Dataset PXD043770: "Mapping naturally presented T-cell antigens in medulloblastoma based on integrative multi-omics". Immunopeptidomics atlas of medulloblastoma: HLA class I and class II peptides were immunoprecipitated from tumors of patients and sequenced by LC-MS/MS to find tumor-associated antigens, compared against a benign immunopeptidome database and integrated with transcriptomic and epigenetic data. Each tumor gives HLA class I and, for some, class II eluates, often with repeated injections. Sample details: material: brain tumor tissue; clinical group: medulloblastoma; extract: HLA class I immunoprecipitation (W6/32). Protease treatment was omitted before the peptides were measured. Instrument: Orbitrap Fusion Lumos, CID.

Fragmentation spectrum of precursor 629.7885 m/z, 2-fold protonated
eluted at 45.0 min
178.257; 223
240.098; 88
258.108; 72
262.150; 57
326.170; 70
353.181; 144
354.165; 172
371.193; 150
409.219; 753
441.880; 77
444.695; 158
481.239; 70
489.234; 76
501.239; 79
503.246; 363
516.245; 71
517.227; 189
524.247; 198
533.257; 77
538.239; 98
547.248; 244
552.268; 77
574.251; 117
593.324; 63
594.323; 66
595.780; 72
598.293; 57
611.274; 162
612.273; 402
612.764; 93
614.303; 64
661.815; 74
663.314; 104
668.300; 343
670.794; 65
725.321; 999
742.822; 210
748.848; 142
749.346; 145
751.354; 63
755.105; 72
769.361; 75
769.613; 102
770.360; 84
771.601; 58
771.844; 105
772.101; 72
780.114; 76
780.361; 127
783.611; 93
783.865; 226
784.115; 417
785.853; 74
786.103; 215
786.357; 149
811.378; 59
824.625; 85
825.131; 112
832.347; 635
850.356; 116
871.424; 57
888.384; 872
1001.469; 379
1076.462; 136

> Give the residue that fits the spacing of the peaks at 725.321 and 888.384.
Spacing 163.063 -> tyrosine (Y), residue mass 163.063.

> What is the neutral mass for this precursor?
Evaluating 2 × (m/z − 1.00728) gives 1257.562 Da.

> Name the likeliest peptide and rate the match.
QEIYGGSDSRF
ID confidence: firm

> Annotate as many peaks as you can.
240.098 b2-H2O
258.108 b2
353.181 b3-H2O
354.165 b3-NH3
371.193 b3
409.219 y3
444.695 y8++
501.239 y9++
516.245 b4-H2O
517.227 b4-NH3
524.247 y4
538.239 b10-H2O++
547.248 b10++
574.251 b5-NH3
611.274 y5
668.300 y6
725.321 y7
832.347 b8-H2O
850.356 b8
888.384 y8
1001.469 y9
1076.462 b10-NH3

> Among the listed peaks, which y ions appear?
y3, y4, y5, y6, y7, y8 and y9.

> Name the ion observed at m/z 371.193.
The ion b3 gives the peak at m/z 371.193; it corresponds to the first 3 residues (QEI), charge 1+.

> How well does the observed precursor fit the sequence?
The m/z should be 629.7886 in theory, so the error is -0.1 ppm.